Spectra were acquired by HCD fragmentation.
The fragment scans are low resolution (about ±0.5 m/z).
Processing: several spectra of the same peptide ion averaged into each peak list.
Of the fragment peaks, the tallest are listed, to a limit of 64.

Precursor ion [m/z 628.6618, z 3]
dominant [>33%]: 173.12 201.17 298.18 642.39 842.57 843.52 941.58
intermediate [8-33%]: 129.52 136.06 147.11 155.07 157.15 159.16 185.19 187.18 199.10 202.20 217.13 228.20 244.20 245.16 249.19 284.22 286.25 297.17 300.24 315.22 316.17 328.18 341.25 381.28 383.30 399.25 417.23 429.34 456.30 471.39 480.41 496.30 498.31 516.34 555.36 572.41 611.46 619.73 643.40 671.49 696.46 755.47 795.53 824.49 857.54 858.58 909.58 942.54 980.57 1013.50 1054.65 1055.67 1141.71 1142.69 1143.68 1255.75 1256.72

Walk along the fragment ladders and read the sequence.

The precursor at m/z 628.6618 with charge 3+ has a neutral mass of 1882.964 Da.

y series, read from the C-terminus, beginning at water plus a proton (19.018):
y1 147.11: +128.09 = K/Q
y2 284.22: +137.11 = H
y3 341.25: +57.03 = G
y4 456.30: +115.05 = D
y5 555.36: +99.06 = V
y6 642.39: +87.03 = S
y7 755.47: +113.08 = L/I
y? 941.58: +186.11 = a gap consistent with W, or A + D, or E + G, or S + V
y? 1054.65: +113.07 = L/I
y? 1141.71: +87.06 = S
y? 1255.75: +114.04 = N
Remainder from the last y ion to MH+: 628.22 = an open gap

Starting from a proton (1.007), the b series reads from the N-terminus:
b2 201.17: +200.16 = a gap consistent with A + E, or C + P, or L/I + S, or T + V
b3 316.17: +115.00 = D
b4 417.23: +101.06 = T
b5 516.34: +99.11 = V

Between the cleavages of b 516.34 and y 1255.75, by the precursor mass: 112.89 = L/I

So far the sequence reads [gap 200.16]DTVLNSL[gap 186.11]LSVDGH(K/Q), with masses in place of the unread parts. Read L as L or I.

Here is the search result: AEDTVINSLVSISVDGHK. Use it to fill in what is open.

Gap 200.16 -> AE (200.080)
Gap 186.11 -> VS (186.100)
Peptide mass: 1882.964 Da (calculated).

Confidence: secure
Marked peaks: 147.11 y(1); 173.12 a(2); 201.17 b(2); 284.22 y(2); 298.18 b(3)-H2O; 316.17 b(3); 341.25 y(3); 399.25 b(4)-H2O; 417.23 b(4); 456.30 y(4); 471.39 y(9)++; 498.31 b(5)-H2O; 516.34 b(5); 555.36 y(5); 611.46 b(6)-H2O; 642.39 y(6); 643.40 y(6) isotope; 755.47 y(7); 824.49 y(8)-H2O; 842.57 y(8) or y(16)++; 941.58 y(9); 942.54 y(9) isotope; 1054.65 y(10); 1055.67 y(10) isotope; 1141.71 y(11); 1142.69 y(11) isotope; 1255.75 y(12); 1256.72 y(12) isotope